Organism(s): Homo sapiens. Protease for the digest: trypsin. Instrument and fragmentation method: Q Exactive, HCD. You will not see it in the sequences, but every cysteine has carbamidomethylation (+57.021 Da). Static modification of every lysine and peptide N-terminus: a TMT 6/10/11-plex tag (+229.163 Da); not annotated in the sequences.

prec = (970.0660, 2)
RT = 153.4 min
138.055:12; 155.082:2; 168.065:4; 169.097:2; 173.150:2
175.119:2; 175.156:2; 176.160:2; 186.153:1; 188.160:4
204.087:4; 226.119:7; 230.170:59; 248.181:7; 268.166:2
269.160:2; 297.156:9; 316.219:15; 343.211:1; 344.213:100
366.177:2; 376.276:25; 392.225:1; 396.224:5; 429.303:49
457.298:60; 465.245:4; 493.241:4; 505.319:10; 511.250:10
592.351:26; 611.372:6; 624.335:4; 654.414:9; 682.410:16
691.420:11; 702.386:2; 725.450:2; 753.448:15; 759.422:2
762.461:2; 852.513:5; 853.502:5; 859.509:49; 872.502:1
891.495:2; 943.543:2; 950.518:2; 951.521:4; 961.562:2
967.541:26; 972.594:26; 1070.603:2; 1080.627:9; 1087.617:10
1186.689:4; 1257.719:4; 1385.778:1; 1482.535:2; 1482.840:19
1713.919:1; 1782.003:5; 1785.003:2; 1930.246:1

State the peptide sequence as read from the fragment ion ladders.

The precursor has m/z 970.0660 and charge 2+, which gives a neutral mass of 1938.117 Da.

y ions, from the C-terminus, starting at water plus a proton (19.018):
y1 376.276: +357.258 = K(+229.16)
y2 505.319: +129.043 = E
y3 592.351: +87.032 = S
y4 691.420: +99.069 = V
y5 762.461: +71.041 = A
y6 859.509: +97.048 = P
y7 972.594: +113.085 = L/I
y8 1087.617: +115.023 = D
y9 1186.689: +99.072 = V
y10 1257.719: +71.030 = A
y(n) 1385.778: +128.059 = perhaps Q, or A + G (order unknown)
y(n) 1482.840: +97.062 = P
Difference between MH+ and the last y ion: 456.28 = perhaps A + R, or L/I + N, or Q + V, after taking off the terminal +229.16 (order unknown)

b series from the N-terminal end, starting value H+ (1.007):
b1 344.213: +343.206 = N with the terminal +229.16
b2 457.298: +113.085 = L/I
b4 611.372: +154.074 = perhaps G + P (order unknown)
b5 682.410: +71.038 = A
b6 753.448: +71.038 = A
b7 852.513: +99.065 = V
b8 967.541: +115.028 = D
b9 1080.627: +113.086 = L/I

Given the precursor mass, the b ion at 611.372 and the y ion at 1385.778 break bonds that are 57.02 apart: G

Peptide: NLPGAAVDLPAVSEK | calculated mass: 1938.119 Da. Telling L from I takes more than these masses.

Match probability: 99%
Annotated peaks:
y1+	376.276
y2+	505.319
y3+	592.351
y4+	691.420
y5+	762.461
y6+	859.509
y7+	972.594
y8+	1087.617
y9+	1186.689
y10+	1257.719
y12+	1385.778
y13+	1482.840
b1+	344.213
b2+	457.298
b4+	611.372
b5+	682.410
b6+	753.448
b7+	852.513
b8+	967.541
b9+	1080.627
y8-NH3+	1070.603
b8-NH3+	950.518
a1+	316.219
a2+	429.303
a5+	654.414
a6+	725.450
p-NH3++	961.562
PG internal	155.082
PA internal	169.097
PGA internal	226.119
LPG internal	268.166
PGAA internal	297.156
PGAAV internal	396.224
PGAAVD internal	511.250
cleaved tag	230.170